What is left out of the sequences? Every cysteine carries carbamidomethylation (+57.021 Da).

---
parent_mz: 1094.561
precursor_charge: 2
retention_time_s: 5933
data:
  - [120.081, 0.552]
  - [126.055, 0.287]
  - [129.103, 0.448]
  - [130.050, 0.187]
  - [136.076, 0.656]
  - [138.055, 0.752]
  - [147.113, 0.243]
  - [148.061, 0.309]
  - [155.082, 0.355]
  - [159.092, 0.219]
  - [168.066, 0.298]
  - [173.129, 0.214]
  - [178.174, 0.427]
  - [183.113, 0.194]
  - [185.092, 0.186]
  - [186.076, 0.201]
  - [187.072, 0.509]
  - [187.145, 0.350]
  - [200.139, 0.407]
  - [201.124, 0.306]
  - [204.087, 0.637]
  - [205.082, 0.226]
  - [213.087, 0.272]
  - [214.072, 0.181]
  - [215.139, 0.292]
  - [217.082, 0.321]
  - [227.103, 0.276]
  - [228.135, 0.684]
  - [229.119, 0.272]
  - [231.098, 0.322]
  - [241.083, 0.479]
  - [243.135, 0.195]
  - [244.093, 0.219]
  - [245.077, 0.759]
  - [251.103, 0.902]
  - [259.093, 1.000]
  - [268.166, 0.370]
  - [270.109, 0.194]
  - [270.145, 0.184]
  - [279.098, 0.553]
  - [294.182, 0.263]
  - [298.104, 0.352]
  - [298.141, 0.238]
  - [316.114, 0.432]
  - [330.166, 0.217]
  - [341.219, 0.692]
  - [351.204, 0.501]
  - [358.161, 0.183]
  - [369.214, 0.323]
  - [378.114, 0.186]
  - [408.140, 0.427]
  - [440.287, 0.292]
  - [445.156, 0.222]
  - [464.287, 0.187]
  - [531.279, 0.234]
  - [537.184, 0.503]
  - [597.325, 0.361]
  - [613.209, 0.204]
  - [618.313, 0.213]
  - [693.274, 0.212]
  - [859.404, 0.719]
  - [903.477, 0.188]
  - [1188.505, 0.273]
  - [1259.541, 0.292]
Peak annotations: 120.081 imm(F); 200.139 a2; 228.135 b2; 245.077 y2-H2O; 341.219 b3; 378.114 y3; 440.287 b4; 859.404 y8
Possible peptides:
#1 NILVATGSEVTPFPGITIDED (0.45)
Neutral mass: 2187.107 Da

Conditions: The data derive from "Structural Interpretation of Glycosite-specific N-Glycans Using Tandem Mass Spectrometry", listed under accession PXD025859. Sample details: organism: Mus musculus; material: brain; treatment: sialidase. For digestion, trypsin was used. Which instrument and fragmentation? Orbitrap Fusion Lumos and HCD.